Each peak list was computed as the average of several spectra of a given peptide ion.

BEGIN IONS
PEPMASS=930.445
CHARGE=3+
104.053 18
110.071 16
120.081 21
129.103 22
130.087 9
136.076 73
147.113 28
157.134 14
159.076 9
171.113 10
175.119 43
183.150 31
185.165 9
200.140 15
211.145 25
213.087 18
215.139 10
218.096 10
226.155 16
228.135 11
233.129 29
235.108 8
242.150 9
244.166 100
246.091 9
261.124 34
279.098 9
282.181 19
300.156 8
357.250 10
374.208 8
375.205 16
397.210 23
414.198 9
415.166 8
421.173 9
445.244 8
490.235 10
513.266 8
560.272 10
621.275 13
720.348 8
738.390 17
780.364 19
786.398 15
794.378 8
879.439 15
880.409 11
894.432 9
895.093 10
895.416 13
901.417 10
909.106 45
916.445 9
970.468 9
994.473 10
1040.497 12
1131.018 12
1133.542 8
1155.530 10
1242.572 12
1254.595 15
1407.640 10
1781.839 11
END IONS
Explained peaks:
y1 147.113
y2 244.166
y3 375.205
y4 490.235
y5 621.275
y6 720.348
y10 1155.530
y11 1254.595
y16 1781.839
b2 261.124
b3 374.208
b4 445.244
b5 560.272
b7 794.378
y1-H2O 129.103
y1-NH3 130.087
y2-H2O 226.155
a2 233.129
int(PLA) 282.181
int(LAD) 300.156
int(PLAD) 397.210
int(PDMA) 415.166
int(ADYA) 421.173
imm. M 104.053
imm. Y 136.076
Putative peptide: YPLADYALTPDMAIVDANLVMDMPK and a sodium ion in place of a proton (+21.982 Da), position not fixed by the fragments (prob. 99%)
From protein: Bifunctional aldehyde-alcohol dehydrogenase AdhE (adhE, P0A9Q7); Protein positions: 620-644

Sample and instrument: The sample is from Escherichia coli. Fragmentation: HCD.